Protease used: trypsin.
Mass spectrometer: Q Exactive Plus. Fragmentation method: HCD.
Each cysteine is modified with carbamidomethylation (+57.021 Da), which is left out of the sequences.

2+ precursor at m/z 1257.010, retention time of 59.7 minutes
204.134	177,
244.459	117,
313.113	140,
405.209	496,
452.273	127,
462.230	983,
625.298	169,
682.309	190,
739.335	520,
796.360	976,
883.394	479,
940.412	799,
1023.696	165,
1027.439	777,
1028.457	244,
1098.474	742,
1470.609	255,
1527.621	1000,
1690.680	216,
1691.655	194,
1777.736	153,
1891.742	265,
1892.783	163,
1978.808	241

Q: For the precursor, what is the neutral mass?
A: 2512.005 Da. Working: subtract the proton mass 1.00728 from the m/z, then multiply by 2.

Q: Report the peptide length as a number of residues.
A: It contains 30 residues.

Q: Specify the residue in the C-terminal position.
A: Lysine, symbol K.

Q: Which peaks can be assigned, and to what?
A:
- 204.134: y2
- 405.209: y5
- 462.230: y6
- 625.298: y7
- 682.309: y8
- 739.335: y9
- 796.360: y10
- 883.394: y11
- 940.412: y12
- 1027.439: y13
- 1098.474: y14
- 1470.609: y18
- 1527.621: y19
- 1690.680: y20
- 1777.736: y21
- 1891.742: y23
- 1978.808: y24

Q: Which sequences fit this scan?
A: SGFGGESGGSYGGGEEASGSGGGYGGGSGK
Posterior probability: 0.99

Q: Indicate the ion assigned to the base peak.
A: At m/z 1527.621 the ion is y19, which denotes the last 19 residues (GGGEEASGSGGGYGGGSGK), charge 1+.